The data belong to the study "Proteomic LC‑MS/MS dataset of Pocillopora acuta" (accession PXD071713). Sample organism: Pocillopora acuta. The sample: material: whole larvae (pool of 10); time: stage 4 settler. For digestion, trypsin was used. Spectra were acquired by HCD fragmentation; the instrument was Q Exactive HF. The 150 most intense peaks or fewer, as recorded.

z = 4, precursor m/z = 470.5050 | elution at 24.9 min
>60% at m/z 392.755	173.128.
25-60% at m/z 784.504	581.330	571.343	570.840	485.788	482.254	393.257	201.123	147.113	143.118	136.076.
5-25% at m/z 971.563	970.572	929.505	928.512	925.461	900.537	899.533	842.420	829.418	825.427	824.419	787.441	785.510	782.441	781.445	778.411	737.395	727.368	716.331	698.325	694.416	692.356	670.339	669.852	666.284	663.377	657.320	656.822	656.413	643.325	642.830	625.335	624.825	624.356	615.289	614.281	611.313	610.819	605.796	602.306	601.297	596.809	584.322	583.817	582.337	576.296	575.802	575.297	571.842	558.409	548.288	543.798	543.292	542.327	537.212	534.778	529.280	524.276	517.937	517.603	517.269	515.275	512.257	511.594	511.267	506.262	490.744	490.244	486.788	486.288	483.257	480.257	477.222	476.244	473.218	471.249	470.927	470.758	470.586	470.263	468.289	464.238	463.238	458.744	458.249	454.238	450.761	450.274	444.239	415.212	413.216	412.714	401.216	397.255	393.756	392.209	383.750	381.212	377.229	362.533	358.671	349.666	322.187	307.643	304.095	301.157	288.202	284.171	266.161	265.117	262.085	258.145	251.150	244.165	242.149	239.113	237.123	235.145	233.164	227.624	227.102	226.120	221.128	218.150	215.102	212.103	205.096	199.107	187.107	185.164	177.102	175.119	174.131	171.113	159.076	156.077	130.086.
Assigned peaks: 147.113: y1 | 284.171: y2 | 397.255: y3 | 468.289: y4 | 787.441: y7 | 450.761: y8^2 | 842.420: b7 | 490.244: b8^2 | 575.297: b10^2 | 656.822: b11^2 | 130.086: y1-NH3 | 266.161: y2-H2O | 824.419: b7-H2O | 412.714: b7-H2O^2 | 136.076: imm. Y | 413.216: b7-H2O^2 13C | 490.744: b8^2 13C | 575.802: b10^2 13C | 657.320: b11^2 13C | 825.427: b7-H2O 13C
Proposed sequence: M(+15.99)ERPAQLHLGYVALHK, near certain
Modifications: oxidation on M1 | Molecular formula: C84H135N25O22S | Share of listed intensity explained: 16% | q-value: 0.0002 | Measured neutral mass: 1877.991 Da